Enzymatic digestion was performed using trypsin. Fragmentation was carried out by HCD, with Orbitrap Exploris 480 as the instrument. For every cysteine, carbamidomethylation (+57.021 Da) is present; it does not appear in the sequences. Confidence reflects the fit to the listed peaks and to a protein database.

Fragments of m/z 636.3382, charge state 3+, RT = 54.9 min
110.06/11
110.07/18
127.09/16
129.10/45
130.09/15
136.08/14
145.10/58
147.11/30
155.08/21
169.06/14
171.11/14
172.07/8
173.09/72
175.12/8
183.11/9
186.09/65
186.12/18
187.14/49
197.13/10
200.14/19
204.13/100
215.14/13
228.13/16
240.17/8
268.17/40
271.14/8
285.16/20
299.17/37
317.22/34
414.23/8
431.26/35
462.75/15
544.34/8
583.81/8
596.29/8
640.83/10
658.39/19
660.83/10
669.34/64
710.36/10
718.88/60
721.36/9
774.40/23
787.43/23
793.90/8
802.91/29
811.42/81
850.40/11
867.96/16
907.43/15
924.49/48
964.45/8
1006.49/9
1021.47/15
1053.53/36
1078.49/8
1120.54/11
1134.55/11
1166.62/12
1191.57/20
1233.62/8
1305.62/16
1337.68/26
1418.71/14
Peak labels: 110.07 immonium H, 129.10 y_1-H2O, 130.09 y_1-NH3, 145.10 a_2, 147.11 y_1, 155.08 b_2-H2O, 171.11 IG internal, 172.07 GN internal, 173.09 b_2, 186.09 GQ internal, 186.12 y_2-H2O, 187.14 TI-CO internal, 197.13 TI-H2O internal, 200.14 QV-CO internal, 204.13 y_2, 215.14 TI internal, 228.13 QV internal, 268.17 b_3-H2O, 271.14 VGN internal, 285.16 GQV internal, 299.17 IGQ internal, 317.22 y_3, 414.23 y_4-NH3, 431.26 y_4, 462.75 y_8++, 544.34 y_5, 583.81 y_10++, 640.83 y_11++, 658.39 y_6, 660.83 y_12-NH3++, 669.34 y_12++, 710.36 y_13-NH3++, 718.88 y_13++, 774.40 y_14-NH3++, 787.43 y_7, 802.91 y_15-NH3++, 811.42 y_15++, 867.96 y_16++, 924.49 y_8, 1053.53 y_9, 1166.62 y_10, 1337.68 y_12
Peptide: ATIGQVGNLEHENINIGK (0.99)
Modifications: none; Formula: C81H135N25O28; Explained intensity: 83%